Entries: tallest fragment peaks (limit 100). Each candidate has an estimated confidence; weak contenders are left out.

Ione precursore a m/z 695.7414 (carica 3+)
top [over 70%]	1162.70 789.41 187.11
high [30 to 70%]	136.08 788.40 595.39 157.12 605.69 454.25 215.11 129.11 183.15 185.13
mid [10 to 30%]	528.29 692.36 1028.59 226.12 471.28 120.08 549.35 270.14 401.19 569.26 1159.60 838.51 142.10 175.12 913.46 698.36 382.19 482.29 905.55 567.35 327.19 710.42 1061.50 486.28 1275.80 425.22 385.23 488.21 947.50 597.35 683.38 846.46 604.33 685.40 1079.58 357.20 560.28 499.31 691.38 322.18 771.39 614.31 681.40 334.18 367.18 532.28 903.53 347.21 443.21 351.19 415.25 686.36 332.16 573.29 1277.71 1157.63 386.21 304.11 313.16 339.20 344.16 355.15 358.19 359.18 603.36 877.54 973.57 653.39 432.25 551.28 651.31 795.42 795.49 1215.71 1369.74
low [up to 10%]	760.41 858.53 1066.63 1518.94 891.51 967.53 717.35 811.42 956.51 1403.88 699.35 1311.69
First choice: DVAAPIDKLPNIKDLPLPR
How sure: 90%
Modified residues: none | Chemical formula: C95H161N25O27 | Calculated monoisotopic mass: 2084.1994 Da | Bonds covered: 7 of 18 | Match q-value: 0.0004 | Protein match: Pyruvate carboxylase (Cgl0689, H7C7K2) | Organism: Corynebacterium glutamicum | Order taken from the database: D1-D7, P10-I12, L15-P18
Fragment annotation:
y1	175.12
y5	595.39
y6	710.42
y7	838.51
y10	1162.70
y11	1275.80
y12	1403.88
a2	187.11

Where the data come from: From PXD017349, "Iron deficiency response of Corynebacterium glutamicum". Source species: Corynebacterium glutamicum ATCC 13032. Cells disrupted by bead beating; soluble proteins digested in solution with trypsin; ultrafiltered through a 10 kDa filter; nanoLC-MS/MS shotgun (DDA) and SWATH-MS on a TripleTOF 6600. Sample details: strain: ATCC 13032; genotype: wild type; material: cells; medium: glucose minimal medium; time: late exponential phase; treatment: regular iron; dose: 36 µM iron. The protein sample was treated with trypsin for digestion. The instrument used was TripleTOF 6600.